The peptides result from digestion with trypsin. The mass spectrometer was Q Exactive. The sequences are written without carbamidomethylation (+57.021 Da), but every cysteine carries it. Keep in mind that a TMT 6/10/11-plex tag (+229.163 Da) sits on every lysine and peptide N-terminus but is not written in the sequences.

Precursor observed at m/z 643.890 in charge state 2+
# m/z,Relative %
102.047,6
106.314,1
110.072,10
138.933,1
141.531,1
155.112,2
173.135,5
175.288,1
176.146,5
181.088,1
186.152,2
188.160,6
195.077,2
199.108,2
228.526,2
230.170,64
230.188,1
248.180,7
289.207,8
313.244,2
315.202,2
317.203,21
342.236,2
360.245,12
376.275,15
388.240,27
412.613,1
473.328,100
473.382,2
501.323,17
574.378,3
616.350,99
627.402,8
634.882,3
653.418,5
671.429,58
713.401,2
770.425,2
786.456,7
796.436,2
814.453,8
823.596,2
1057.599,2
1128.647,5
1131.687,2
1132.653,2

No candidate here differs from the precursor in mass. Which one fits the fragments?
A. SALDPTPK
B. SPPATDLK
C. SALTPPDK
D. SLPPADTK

A, which is SALDPTPK.

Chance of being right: 99%
Ions assigned:
ion	m/z
y1	376.275
y2	473.328
y3	574.378
y4	671.429
y5	786.456
b1	317.203
b2	388.240
b3	501.323
b4	616.350
b5	713.401
b6	814.453
y4-H2O	653.418
b6-H2O	796.436
a1	289.207
a2	360.245
p-H2O^2	634.882
PT internal	199.108
whole tag	230.170